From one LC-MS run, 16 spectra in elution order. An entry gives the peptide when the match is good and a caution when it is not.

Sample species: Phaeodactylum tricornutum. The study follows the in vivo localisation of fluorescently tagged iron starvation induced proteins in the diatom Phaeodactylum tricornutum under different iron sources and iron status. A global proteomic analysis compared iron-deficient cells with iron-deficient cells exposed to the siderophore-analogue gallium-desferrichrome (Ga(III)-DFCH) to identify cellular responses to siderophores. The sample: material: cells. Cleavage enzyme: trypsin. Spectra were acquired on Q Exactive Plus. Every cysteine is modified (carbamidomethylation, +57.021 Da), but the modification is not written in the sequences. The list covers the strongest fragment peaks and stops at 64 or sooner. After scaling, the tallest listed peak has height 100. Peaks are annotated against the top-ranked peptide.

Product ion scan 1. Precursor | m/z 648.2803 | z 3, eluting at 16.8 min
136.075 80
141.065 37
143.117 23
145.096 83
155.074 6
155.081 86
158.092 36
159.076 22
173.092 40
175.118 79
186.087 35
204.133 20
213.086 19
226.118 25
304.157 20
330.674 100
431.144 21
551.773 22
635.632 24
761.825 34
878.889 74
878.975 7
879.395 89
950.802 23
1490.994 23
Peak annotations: no assignments
Candidates, best first: unidentified

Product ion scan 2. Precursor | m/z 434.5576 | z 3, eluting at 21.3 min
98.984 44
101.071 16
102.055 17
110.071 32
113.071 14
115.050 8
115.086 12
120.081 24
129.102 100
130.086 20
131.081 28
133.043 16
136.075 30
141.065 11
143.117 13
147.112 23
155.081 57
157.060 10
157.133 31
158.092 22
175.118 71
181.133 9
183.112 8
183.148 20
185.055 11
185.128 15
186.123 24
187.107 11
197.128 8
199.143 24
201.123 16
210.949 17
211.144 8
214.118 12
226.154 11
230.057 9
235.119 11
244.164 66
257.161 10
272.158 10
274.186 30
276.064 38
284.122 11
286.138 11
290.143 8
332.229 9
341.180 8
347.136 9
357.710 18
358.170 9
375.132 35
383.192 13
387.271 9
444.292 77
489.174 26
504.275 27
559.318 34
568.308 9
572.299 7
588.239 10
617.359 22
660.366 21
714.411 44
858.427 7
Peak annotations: no assignments
Candidates, best first: not identified

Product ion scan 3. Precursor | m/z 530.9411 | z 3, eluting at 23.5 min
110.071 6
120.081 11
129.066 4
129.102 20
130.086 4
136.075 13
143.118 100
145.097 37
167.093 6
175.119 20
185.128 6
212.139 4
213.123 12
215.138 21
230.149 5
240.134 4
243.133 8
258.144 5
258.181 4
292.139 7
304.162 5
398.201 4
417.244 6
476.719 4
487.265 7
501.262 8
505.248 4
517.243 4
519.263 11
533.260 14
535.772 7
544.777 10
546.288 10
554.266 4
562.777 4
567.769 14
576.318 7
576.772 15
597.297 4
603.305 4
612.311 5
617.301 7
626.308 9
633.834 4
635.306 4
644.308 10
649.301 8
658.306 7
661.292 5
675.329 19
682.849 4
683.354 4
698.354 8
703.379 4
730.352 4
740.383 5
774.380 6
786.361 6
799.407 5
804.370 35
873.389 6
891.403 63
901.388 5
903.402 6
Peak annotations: y1 +R (175.119); y2 +E (304.162); b2 +KE (258.144); b6 (617.301); b11^2 (544.777); b2-H2O (240.134); b11-H2O^2 (535.772); a2 (230.149)
Candidates, best first: {"KESGNTSASLLQAER": "less likely, 35%"}

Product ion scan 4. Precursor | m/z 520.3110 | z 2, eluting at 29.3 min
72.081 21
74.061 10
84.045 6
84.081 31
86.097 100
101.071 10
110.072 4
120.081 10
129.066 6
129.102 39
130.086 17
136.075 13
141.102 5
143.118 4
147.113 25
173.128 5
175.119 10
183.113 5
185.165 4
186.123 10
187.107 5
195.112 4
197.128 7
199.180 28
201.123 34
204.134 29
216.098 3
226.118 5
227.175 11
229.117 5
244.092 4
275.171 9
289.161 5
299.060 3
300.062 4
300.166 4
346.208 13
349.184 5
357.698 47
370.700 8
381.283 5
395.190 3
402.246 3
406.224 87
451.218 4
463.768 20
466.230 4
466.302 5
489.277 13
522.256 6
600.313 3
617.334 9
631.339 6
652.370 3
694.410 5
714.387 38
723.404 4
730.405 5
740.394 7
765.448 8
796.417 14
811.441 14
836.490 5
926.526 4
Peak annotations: y1 +K (147.113); y2 +Q (275.171); b2 +QP (226.118); b6 (765.448); y1-H2O (129.102); y1-NH3 (130.086); a1 (101.071); imm(Q-NH3) (84.045); imm(K-NH3) (84.081); imm(L/I) (86.097)
Candidates, best first: {"QPRRNLQK": "more likely than not, 65%"}

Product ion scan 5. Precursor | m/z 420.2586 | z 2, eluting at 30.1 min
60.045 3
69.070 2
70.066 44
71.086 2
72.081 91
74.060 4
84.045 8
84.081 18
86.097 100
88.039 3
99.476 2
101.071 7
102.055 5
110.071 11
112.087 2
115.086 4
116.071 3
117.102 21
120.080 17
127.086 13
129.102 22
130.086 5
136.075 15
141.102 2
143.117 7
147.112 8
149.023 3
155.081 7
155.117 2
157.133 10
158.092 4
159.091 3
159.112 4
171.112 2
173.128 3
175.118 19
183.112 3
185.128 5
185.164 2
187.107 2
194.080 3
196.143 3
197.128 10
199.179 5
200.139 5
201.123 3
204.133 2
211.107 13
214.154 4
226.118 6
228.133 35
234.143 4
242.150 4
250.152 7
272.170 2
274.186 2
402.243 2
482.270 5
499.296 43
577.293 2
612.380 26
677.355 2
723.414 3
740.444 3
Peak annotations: y1 +R (175.118); y2 +V (274.186); y3 +Q (402.243); y4 +P (499.296); y4^2 (250.152); y5 +L (612.380); y6 +Q (740.444); b2 +VQ (228.133); y1-NH3 (158.092); y4-NH3 (482.270); y6-NH3 (723.414); b2-NH3 (211.107); a2 (200.139); internal-QL-CO (214.154); internal-PQ (226.118); internal-QL (242.150); imm(P) (70.066); imm(V) (72.081); imm(Q-NH3) (84.045); imm(L/I) (86.097); imm(Q) (101.071); imm(R-NH3) (112.087)
Candidates, best first: {"VQLPQVR": "highly likely, 90%"}

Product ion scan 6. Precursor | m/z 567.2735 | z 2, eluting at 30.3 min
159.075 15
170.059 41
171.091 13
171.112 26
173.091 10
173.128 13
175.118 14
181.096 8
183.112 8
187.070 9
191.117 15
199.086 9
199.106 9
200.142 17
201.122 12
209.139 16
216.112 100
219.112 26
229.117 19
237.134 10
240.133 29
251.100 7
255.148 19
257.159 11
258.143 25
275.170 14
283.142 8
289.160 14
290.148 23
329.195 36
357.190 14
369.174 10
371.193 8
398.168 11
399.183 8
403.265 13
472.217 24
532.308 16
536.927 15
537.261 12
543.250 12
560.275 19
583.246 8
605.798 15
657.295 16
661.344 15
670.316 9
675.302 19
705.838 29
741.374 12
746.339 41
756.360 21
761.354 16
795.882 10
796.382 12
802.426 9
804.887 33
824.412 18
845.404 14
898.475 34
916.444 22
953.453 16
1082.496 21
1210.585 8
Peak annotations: no assignments
Candidates, best first: unassigned

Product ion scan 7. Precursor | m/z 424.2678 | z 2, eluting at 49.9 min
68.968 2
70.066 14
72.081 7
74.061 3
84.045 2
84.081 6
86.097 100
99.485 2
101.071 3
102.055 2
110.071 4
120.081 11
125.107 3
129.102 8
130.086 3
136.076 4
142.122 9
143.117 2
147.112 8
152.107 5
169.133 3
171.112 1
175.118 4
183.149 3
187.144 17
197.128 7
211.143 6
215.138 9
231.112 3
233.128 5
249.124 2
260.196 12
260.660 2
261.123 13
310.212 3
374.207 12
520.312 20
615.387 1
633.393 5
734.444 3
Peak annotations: y1 +K (147.112); y2 +L (260.196); y4 +PY (520.312); y4^2 (260.660); y5 +L (633.393); y6 +T (734.444); b2 +LT (215.138); y1-H2O (129.102); y1-NH3 (130.086); b2-H2O (197.128); b3-H2O (310.212); a2 (187.144); internal-LP-CO (183.149); internal-LP (211.143); internal-PY-CO (233.128); internal-PY (261.123); internal-LPY (374.207); imm(P) (70.066); imm(T) (74.061); imm(K-NH3) (84.081); imm(L/I) (86.097); imm(Y) (136.076)
Candidates, best first: {"LTLPYLK": "highly likely, 85%"}

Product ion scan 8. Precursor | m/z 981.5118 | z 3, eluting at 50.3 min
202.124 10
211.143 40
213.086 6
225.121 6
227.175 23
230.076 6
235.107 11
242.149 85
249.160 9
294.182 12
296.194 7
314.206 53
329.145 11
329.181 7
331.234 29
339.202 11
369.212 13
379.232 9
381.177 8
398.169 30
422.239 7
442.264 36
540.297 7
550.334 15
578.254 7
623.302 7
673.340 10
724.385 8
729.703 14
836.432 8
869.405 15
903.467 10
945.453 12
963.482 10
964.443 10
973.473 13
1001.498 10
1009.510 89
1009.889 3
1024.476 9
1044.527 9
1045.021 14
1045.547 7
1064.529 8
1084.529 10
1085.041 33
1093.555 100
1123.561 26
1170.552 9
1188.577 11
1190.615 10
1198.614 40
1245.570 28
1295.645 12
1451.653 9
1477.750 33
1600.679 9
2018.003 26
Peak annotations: no assignments
Candidates, best first: unknown

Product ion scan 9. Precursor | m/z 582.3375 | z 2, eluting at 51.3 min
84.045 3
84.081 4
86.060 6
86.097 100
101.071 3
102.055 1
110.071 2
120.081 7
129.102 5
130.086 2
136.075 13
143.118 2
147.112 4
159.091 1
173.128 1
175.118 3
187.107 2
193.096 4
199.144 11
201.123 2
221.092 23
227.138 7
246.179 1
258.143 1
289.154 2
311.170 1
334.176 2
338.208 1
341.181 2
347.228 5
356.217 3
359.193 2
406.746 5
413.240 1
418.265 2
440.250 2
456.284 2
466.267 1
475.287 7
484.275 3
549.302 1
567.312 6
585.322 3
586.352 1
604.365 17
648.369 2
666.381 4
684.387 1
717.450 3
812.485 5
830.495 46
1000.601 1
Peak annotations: no assignments
Candidates, best first: not identified

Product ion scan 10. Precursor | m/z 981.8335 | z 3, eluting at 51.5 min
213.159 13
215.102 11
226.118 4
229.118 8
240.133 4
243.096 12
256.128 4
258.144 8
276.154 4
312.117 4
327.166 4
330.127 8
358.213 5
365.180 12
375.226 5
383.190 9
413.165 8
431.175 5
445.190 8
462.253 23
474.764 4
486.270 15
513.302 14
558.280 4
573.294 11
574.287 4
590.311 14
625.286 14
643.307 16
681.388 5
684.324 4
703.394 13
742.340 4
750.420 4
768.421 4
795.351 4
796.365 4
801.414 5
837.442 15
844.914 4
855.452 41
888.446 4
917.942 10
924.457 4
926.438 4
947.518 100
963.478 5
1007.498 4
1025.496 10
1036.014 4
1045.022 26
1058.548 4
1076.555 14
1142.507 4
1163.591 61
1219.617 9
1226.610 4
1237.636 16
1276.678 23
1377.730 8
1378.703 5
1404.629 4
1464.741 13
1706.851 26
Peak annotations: no assignments
Candidates, best first: no reliable match

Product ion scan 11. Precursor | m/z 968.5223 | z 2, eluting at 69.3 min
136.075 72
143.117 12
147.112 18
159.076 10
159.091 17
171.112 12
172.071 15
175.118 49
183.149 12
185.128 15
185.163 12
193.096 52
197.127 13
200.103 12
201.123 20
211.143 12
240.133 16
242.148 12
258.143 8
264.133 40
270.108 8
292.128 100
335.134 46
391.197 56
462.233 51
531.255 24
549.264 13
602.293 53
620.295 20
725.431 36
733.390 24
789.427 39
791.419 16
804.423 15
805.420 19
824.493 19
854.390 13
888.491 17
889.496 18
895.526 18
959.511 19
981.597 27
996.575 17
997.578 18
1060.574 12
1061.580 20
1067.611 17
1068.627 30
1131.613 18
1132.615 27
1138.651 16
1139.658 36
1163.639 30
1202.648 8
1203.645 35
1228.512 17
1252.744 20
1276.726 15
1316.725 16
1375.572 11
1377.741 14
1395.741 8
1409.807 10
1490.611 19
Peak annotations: no assignments
Candidates, best first: no peptide assigned

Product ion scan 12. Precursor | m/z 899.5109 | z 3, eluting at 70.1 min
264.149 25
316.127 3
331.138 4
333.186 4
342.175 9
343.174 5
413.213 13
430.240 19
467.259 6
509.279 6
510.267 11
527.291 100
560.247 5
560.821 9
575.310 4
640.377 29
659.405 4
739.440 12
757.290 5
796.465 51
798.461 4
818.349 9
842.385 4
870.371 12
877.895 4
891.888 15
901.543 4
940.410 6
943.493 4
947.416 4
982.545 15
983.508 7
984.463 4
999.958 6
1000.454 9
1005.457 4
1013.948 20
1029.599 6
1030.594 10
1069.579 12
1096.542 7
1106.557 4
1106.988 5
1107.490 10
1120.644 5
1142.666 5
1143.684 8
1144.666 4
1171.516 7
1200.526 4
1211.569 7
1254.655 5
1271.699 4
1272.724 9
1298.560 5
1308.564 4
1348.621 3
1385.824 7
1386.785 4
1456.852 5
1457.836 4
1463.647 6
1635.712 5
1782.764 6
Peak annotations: no assignments
Candidates, best first: no peptide assigned

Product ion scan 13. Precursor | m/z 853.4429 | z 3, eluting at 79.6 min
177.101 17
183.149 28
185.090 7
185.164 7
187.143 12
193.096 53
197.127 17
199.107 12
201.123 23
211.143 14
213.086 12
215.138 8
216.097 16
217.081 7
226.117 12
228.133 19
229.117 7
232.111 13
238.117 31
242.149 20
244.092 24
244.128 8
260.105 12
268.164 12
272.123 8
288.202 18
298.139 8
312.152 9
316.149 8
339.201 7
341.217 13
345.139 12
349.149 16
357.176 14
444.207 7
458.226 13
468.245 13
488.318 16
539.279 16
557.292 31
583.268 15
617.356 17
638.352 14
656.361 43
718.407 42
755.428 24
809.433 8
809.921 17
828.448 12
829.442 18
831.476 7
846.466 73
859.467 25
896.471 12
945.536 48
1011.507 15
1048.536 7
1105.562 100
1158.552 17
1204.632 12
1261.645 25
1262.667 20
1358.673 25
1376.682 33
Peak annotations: no assignments
Candidates, best first: unknown

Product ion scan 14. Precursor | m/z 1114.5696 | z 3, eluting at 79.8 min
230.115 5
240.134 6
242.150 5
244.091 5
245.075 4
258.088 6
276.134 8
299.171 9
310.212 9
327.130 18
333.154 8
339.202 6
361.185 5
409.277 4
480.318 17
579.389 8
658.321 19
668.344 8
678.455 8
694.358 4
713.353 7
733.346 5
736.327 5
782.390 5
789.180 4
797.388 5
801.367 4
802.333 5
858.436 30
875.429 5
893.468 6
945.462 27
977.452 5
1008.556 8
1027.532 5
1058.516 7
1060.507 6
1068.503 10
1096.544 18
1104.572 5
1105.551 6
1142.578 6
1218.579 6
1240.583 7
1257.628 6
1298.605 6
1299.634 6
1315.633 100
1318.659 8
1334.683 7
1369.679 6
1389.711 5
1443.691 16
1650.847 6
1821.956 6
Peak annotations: no assignments
Candidates, best first: no peptide assigned

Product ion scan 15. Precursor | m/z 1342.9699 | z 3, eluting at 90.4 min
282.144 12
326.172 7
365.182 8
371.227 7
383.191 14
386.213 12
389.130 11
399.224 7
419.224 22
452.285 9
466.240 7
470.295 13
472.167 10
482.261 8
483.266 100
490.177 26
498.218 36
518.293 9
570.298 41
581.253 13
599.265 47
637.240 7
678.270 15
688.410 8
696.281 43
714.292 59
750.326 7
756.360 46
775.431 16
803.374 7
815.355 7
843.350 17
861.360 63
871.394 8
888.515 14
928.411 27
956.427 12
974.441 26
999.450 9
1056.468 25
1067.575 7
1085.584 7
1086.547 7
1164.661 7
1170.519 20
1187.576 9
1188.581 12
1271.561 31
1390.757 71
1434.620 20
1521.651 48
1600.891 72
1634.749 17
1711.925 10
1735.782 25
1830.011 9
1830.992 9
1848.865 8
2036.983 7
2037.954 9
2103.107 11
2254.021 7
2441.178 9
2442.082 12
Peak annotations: no assignments
Candidates, best first: unidentified
Part of the spectrum fits: VISLGIGDTTQPIPEYILSGLVGGASK/2 at m/z 1343.24, with y5 (419.224); b5 (470.295); y6 (518.293); y9 (775.431); y10 (888.515); b11 (1085.584); y12 (1164.661); y14 (1390.757); y16 (1600.891); y18 (1830.011); y21 (2103.107)

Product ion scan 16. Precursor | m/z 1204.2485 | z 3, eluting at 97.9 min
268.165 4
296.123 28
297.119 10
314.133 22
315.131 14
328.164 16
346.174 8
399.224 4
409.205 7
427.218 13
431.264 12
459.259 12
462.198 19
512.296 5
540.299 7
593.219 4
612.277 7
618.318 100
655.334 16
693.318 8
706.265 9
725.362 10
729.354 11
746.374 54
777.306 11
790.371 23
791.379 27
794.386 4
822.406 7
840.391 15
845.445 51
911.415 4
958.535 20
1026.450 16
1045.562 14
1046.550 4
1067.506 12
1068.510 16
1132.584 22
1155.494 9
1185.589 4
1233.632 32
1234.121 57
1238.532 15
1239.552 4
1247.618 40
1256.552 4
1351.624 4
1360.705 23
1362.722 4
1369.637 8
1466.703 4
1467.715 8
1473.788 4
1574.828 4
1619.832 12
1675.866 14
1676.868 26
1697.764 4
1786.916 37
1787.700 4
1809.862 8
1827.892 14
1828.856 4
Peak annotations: no assignments
Candidates, best first: no peptide assigned